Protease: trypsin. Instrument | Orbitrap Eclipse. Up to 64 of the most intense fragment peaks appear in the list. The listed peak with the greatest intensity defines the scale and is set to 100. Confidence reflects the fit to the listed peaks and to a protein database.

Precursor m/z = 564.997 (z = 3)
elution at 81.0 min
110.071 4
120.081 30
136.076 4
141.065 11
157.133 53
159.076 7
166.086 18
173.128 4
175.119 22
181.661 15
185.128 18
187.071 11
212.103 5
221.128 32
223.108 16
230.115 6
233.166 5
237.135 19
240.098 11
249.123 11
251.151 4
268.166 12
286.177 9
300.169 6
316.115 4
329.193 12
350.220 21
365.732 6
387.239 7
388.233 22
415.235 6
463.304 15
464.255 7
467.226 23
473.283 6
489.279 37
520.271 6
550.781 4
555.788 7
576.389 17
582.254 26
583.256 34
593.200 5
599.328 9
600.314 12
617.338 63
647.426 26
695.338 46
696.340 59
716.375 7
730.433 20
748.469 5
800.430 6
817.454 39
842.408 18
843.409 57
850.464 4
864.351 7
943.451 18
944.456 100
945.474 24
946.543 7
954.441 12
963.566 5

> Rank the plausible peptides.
{"VHLLLATQSLQTGGVR": 0.99}

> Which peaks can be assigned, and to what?
175.119 y1, 388.233 y4, 489.279 y5, 617.338 y6, 817.454 y8, 237.135 b2, 350.220 b3, 463.304 b4, 576.389 b5, 647.426 b6, 748.469 b7, 963.566 b9, 599.328 y6-H2O, 600.314 y6-NH3, 300.169 y6-H2O(2+), 800.430 y8-NH3, 464.255 y9-H2O(2+), 365.732 b7-H2O(2+), 946.543 b9-NH3, 473.283 b9-H2O(2+), 110.071 imm(H)
Probable second peptide in the scan: ALTFIDYER, charge 2, m/z 564.29; its peaks: 185.128 b2, 286.177 b3, 467.226 y3, 582.254 y4, 695.338 y5, 842.408 y6, 943.451 y7